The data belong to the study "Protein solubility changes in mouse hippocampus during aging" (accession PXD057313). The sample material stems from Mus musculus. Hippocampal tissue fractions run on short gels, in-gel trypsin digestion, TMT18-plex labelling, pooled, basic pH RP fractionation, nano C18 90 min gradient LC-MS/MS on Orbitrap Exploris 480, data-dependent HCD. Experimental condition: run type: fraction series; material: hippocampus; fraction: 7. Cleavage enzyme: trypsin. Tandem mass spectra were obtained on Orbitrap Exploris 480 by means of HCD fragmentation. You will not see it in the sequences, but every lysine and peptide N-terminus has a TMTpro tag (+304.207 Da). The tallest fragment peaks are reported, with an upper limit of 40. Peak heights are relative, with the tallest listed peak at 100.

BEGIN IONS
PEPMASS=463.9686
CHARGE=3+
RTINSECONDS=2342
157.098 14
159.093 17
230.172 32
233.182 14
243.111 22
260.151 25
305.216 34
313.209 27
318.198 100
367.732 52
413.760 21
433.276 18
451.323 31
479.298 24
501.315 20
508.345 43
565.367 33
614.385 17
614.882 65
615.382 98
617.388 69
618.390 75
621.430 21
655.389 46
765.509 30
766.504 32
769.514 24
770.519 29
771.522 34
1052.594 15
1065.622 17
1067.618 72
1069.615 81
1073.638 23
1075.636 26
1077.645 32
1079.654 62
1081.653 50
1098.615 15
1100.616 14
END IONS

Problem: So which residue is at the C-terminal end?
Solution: K = lysine.

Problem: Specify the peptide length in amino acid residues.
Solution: Number of residues: 8.

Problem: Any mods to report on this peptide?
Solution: None.

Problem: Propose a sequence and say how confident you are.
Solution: GRPGPLGK [95%]

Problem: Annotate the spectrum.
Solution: 305.216 = whole tag, 451.323 = y1, 501.315 = b2-NH3, 508.345 = y2, 615.382 = b3, 621.430 = y3, 655.389 = b4-NH3